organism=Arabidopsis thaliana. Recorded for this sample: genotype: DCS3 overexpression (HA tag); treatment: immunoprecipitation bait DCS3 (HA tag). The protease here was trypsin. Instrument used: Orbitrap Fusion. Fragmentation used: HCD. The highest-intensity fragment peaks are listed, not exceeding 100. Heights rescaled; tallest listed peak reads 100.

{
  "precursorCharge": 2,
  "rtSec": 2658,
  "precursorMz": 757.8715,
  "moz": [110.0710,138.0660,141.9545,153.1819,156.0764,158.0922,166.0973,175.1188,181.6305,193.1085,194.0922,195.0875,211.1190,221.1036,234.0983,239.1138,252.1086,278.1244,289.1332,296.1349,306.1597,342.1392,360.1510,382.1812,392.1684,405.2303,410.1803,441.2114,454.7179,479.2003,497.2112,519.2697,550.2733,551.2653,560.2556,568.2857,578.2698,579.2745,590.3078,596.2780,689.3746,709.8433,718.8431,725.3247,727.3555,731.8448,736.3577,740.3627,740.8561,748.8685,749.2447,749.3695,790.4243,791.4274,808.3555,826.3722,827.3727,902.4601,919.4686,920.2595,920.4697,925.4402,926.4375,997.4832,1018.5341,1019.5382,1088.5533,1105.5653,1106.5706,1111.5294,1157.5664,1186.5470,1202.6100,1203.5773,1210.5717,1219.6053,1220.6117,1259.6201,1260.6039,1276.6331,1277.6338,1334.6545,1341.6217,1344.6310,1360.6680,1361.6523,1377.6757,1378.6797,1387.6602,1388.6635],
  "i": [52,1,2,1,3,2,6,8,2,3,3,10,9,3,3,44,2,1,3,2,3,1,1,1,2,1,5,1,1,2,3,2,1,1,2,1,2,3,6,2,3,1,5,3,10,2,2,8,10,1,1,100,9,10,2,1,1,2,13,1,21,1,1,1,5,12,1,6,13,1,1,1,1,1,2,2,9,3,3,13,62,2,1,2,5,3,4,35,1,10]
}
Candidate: HTGNSVETVANVMR (firm)
Mods: none
Error: -1.5 ppm
Explained intensity: 37%
Bond coverage: 13 of 13
Order not fixed by the main ion series: none
Ion assignments: imm. H at 110.07, y1-NH3 at 158.09, y1 at 175.12, a2 at 211.12, b2-H2O at 221.10, b2 at 239.11, b3-H2O at 278.12, y2-NH3 at 289.13, b3 at 296.13, y2 at 306.16, TGNS internal at 360.15, a4 at 382.18, b4-H2O at 392.17, y3 at 405.23, b4 at 410.18, b5-H2O at 479.20, b5 at 497.21, y4 at 519.27, a6 at 568.29, b6-H2O at 578.27, y5 at 590.31, b6 at 596.28, y6 at 689.37, b7 at 725.32, p-H2O^2+ at 748.87, y7 at 790.42, b8-H2O at 808.36, b8 at 826.37, y8 at 919.47, b9 at 925.44, y9 at 1018.53, y10-NH3 at 1088.55, y10 at 1105.57, y11 at 1219.61, y12-NH3 at 1259.62, y12 at 1276.63, y13-NH3 at 1360.67, y13 at 1377.68